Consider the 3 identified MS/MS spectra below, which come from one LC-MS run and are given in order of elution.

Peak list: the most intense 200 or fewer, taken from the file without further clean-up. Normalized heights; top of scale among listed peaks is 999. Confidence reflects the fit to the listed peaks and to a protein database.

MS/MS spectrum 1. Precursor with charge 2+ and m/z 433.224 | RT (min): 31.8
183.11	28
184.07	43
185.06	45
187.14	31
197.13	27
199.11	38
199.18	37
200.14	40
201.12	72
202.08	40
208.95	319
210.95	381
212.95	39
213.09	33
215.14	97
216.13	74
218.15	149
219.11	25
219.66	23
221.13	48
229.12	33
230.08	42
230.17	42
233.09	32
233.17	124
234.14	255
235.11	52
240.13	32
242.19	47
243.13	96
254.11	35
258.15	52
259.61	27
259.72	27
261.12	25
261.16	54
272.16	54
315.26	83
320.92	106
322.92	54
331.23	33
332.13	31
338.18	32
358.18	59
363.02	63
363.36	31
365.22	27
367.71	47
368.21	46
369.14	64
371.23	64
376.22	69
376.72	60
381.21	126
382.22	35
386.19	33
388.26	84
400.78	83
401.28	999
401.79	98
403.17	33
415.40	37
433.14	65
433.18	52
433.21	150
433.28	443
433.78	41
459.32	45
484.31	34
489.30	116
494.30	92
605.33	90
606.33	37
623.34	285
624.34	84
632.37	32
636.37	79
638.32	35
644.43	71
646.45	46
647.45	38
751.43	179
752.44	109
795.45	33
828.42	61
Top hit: NDFTGLAK (90%)
Ions assigned: 200.14 is y2-18, 201.12 is y2-17, 202.08 is a2, 218.15 is y2, 230.08 is b2, 331.23 is y3, 371.23 is y4-17, 388.26 is y4, 489.30 is y5, 636.37 is y6

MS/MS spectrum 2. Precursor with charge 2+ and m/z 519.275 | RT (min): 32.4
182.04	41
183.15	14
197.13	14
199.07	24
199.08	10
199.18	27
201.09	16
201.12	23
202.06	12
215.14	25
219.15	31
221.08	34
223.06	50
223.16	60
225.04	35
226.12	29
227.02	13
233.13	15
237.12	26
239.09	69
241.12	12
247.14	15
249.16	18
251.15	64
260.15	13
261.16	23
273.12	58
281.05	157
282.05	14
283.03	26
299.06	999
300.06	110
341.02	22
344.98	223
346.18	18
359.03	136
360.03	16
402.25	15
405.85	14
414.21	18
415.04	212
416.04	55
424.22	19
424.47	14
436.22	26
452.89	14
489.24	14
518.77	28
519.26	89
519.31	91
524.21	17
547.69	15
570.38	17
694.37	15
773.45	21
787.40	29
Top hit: HLYSIYNK (90%)
Ions assigned: 223.16 is a2, 251.15 is b2, 261.16 is y2, 414.21 is b3, 424.22 is y3, 787.40 is y6

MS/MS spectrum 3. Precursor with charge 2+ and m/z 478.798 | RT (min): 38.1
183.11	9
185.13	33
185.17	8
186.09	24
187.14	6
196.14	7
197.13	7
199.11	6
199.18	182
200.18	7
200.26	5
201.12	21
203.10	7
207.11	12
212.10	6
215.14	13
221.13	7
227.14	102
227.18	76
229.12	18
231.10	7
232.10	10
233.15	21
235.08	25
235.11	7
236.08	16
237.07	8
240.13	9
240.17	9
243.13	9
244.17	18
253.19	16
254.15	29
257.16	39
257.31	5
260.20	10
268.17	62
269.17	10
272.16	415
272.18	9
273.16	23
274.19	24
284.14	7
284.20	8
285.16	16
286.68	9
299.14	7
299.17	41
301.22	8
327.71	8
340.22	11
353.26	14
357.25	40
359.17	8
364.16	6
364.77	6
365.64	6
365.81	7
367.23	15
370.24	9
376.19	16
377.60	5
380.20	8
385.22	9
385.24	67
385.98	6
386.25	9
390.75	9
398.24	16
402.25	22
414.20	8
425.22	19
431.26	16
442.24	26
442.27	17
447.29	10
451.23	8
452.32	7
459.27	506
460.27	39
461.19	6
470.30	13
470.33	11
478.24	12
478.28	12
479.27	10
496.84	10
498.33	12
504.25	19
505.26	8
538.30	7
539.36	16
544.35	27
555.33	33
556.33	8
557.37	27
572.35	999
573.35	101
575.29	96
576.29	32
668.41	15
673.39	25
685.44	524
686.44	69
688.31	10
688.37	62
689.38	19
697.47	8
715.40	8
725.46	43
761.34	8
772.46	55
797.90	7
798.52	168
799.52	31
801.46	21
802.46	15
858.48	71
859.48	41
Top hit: SALILGQVR (99%)
Ions assigned: 186.09 is internal GQ, 199.18 is internal LI-28, 200.18 is internal LI-28 13C, 227.18 is internal LI, 244.17 is a3, 254.15 is b3-18, 257.16 is y2-17, 272.16 is b3, 273.16 is b3 13C, 274.19 is y2, 285.16 is internal GQV, 286.68 is y5^2, 299.17 is internal LGQ, 357.25 is a4, 367.23 is b4-18, 385.22 is y3-17, 385.24 is b4, 386.25 is b4 13C, 398.24 is internal LGQV, 402.25 is y3, 442.24 is y4-17, 459.27 is y4, 460.27 is y4 13C, 470.33 is a5, 498.33 is b5, 555.33 is y5-17, 556.33 is y5-17 13C, 572.35 is y5, 573.35 is y5 13C, 668.41 is y6-17, 685.44 is y6, 686.44 is y6 13C, 798.52 is y7, 799.52 is y7 13C
Another precursor seems to contribute: AIVEIGNLK, charge 2, m/z 478.79; its peaks: 185.13 is b2, 260.20 is y2, 284.20 is b3, 431.26 is y4, 544.35 is y5, 673.39 is y6, 772.46 is y7

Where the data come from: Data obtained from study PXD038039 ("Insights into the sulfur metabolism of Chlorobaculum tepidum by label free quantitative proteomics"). Sample source (organism): Chlorobaculum tepidum TLS. Conditions of this sample: material: extracellular sulfur globules; time: 40 hours post incubation. enzyme=trypsin. Fragmented using HCD.